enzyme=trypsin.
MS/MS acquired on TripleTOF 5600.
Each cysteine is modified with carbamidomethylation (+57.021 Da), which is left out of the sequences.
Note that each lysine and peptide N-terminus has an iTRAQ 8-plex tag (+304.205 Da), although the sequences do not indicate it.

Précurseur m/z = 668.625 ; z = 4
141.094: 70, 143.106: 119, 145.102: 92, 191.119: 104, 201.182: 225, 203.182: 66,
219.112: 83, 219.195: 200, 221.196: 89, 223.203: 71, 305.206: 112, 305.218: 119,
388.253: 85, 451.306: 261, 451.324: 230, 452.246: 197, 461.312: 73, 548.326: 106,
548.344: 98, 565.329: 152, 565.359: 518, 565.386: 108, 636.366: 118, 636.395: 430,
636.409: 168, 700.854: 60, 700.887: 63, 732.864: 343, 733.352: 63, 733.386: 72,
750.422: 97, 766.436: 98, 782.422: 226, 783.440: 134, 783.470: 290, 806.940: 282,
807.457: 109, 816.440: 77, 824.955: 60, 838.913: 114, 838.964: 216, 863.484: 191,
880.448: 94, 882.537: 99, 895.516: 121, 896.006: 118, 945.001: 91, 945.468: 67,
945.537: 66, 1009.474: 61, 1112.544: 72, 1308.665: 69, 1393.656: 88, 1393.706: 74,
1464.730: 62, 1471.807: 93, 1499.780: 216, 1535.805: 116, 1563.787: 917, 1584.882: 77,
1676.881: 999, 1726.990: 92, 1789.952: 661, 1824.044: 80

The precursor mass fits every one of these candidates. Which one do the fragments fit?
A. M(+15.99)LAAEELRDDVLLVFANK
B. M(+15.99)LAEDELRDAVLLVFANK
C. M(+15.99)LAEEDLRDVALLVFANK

Answer: B (M(+15.99)LAEDELRDAVLLVFANK). b and y ions that find a matching peak: 13 for A, 16 for B and 13 for C.

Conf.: 99%
Identified fragments: 191.12 -> int. FA-CO; 219.11 -> int. FA; 451.32 -> y1+; 452.25 -> b1+; 548.33 -> y2-NH3+; 565.33 -> b2+; 565.36 -> y2+; 636.37 -> b3+; 636.40 -> y3+; 732.86 -> b10++; 766.44 -> y4-NH3+; 783.47 -> y4+; 816.44 -> b5-CH4SO+; 880.45 -> b5+; 882.54 -> y5+; 945.54 -> y14-NH3++; 1009.47 -> b6+; 1393.71 -> b9+; 1464.73 -> b10+; 1535.81 -> a11+; 1563.79 -> b11+; 1676.88 -> b12+; 1789.95 -> b13+